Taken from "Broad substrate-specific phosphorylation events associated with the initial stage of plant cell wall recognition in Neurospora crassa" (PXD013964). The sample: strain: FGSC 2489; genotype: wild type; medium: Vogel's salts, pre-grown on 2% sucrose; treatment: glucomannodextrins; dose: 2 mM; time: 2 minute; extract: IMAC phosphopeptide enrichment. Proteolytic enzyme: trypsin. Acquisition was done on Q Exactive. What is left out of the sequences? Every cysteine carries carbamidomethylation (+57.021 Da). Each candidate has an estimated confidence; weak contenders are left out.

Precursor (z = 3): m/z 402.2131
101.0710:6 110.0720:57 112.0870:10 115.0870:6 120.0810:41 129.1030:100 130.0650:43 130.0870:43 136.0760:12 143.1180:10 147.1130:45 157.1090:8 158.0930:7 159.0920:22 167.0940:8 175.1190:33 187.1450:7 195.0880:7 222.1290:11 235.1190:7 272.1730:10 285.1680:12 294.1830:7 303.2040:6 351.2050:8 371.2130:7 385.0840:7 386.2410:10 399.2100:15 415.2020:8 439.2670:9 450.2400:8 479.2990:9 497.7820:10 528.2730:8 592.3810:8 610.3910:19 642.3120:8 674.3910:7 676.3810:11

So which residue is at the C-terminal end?
Residue: lysine (K).

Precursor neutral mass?
The m/z less the proton mass (1.00728), all multiplied by 3, is 1203.617 Da.

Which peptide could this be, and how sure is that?
RQWGGGIM[+15.9949]GVK (confident)

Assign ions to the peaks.
101.0710 (Imm-Q), 112.0870 (Imm-R-NH3), 129.1030 (y1-H2O), 130.0870 (y1-NH3), 147.1130 (y1), 159.0920 (Imm-W), 285.1680 (b2), 303.2040 (y3), 386.2410 (y4-CH4SO), 450.2400 (y4), 528.2730 (b4), 642.3120 (b6)